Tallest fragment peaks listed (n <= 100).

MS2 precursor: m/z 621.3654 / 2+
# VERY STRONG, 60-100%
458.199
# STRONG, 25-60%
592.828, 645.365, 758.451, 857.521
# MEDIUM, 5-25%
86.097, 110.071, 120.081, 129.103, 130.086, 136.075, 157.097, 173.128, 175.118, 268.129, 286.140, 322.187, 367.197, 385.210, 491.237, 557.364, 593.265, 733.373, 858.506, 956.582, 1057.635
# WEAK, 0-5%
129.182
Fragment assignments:
ion	m/z
y8	857.521
y7	758.451
y6	645.365
immonium L/I	86.097
b3-H2O	268.129
y9	956.582
b4-H2O	367.197
a2	157.097
b3	286.140
y1	175.118
y10	1057.635
b4	385.210
First choice: SPTVVITAQAVR (almost certain)
Modified residues: none
Calculated mass: 1240.7139 Da
Error: +1.9 ppm
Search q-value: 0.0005
Order taken from the database: S1-P2, T7-V11

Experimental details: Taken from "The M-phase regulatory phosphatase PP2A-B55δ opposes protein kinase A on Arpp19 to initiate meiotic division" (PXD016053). The origin of the sample is Xenopus laevis. The study asks which phosphatase dephosphorylates Arpp19 at serine 109 to release Xenopus oocytes from prophase arrest in response to progesterone, and identifies PP2A-B55δ. Proteomic analysis by LC-MS/MS was used in support of this work. Proteins trypsin-digested overnight, desalted on ZipTip C18; nanoLC (50 cm PepMap C18, 98 min gradient) on Q Exactive Plus, full scan 70,000 resolution, HCD Top20 data-dependent MS/MS. Enzymatic digestion was performed using trypsin. Instrument of acquisition: Q Exactive Plus.